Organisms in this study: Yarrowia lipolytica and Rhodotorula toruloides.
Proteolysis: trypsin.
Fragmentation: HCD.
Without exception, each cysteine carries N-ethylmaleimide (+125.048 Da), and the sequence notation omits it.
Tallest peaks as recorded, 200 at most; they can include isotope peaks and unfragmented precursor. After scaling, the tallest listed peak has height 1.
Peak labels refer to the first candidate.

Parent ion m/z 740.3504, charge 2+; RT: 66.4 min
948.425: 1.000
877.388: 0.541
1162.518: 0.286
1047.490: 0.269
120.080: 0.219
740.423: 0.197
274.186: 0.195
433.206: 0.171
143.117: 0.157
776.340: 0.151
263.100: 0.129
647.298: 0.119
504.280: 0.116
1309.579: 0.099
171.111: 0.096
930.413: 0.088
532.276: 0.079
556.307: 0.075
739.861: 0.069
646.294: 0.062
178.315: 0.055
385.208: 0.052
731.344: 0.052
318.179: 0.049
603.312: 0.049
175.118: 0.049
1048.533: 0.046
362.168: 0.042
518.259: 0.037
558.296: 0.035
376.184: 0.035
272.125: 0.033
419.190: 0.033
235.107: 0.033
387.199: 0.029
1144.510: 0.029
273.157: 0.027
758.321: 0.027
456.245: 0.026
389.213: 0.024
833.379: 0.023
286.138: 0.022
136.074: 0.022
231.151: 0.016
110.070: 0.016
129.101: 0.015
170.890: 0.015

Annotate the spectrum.
175.118  y1 +R
274.186  y2 +V
389.213  y3 +D
518.259  y4 +E
647.298  y5 +E
776.340  y6 +E
877.388  y7 +T
948.425  y8 +A
1047.490  y9 +V
1162.518  y10 +D
1309.579  y11 +F
171.111  b2 +GL
318.179  b3 +F
433.206  b4 +D
532.276  b5 +V
603.312  b6 +A
758.321  y6-H2O
930.413  y8-H2O
1144.510  y10-H2O
646.294  y11-H2O^2
143.117  a2
504.280  a5
731.344  precursor-H2O^2
235.107  internal FD-CO
263.100  internal FD
286.138  internal DVA
362.168  internal FDV
376.184  internal LFD
120.080  imm(F)

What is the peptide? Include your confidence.
GLFDVATEEEDVR (99%)